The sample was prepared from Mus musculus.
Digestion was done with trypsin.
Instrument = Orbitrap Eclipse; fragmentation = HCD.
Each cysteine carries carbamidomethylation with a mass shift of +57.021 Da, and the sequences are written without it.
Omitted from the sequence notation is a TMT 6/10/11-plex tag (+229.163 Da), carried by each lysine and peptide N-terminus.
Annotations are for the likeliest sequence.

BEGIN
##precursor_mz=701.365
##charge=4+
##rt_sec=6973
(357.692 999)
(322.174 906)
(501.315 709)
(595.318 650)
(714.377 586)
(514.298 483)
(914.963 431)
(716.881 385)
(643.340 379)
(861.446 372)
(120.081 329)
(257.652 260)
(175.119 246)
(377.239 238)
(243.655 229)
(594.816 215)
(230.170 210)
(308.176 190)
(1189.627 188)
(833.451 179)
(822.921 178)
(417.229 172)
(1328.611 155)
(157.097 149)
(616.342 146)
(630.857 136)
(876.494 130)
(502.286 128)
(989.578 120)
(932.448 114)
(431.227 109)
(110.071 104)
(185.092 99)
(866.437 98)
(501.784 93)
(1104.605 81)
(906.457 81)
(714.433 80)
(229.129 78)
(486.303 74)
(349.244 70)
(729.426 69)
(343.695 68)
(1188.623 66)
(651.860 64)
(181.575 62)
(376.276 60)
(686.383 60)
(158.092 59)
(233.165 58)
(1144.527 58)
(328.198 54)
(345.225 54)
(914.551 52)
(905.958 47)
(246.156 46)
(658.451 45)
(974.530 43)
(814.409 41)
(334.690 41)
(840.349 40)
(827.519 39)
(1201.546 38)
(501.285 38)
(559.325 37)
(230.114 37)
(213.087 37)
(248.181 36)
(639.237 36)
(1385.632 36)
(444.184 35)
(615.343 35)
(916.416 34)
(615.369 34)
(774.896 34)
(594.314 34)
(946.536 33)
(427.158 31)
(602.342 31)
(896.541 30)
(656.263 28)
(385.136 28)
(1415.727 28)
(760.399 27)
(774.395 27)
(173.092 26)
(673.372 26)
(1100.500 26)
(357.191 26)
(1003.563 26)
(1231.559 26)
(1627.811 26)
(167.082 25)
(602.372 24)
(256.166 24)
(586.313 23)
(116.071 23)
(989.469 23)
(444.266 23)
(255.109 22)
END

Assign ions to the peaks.
* 357.692 = b_4 2+
* 322.174 = b_3 2+
* 501.315 = y_5
* 714.377 = b_4
* 514.298 = b_2
* 914.963 = y_17 2+
* 716.881 = y_13 2+
* 643.340 = b_3
* 861.446 = b_5
* 120.081 = imm. F
* 257.652 = b_2 2+
* 175.119 = y_1
* 377.239 = b_1
* 230.170 = tag ion
* 833.451 = a_5
* 822.921 = y_15 2+
* 157.097 = int(GV)
* 616.342 = y_6
* 630.857 = y_11 2+
* 876.494 = y_8
* 989.578 = y_9
* 431.227 = b_5 2+
* 110.071 = imm. H
* 185.092 = int(PS)
* 866.437 = y_16 2+
* 1104.605 = y_10
* 906.457 = y_17-NH3 2+
* 229.129 = y_2-NH3
* 486.303 = a_2
* 349.244 = a_1
* 729.426 = y_7
* 686.383 = a_4
* 158.092 = y_1-NH3
* 328.198 = y_3-NH3
* 345.225 = y_3
* 905.958 = y_17-H2O 2+
* 246.156 = y_2
* 974.530 = b_6
* 814.409 = y_15-NH3 2+
* 213.087 = int(PD)
* 444.184 = int(DGDR)
* 615.343 = a_3
* 774.896 = y_14 2+ 13C
* 946.536 = a_6
* 656.263 = int(PDGDRD)
* 385.136 = int(PDGD)
* 1415.727 = y_13-NH3
* 774.395 = y_14 2+
* 1627.811 = y_15-NH3
* 167.082 = int(PS-H2O)
* 256.166 = int(GVV)

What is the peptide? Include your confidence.
FHEAFIPSPDGDRDIFIDGVVAR
Est. probability: 0.99

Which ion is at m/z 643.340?
m/z 643.340 is identified as b_3, representing the first 3 residues (FHE), charge 1+.

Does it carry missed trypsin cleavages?
Cleavage was missed after R13, for a total of 1.

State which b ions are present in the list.
b1, b2, b3, b4, b5 and b6.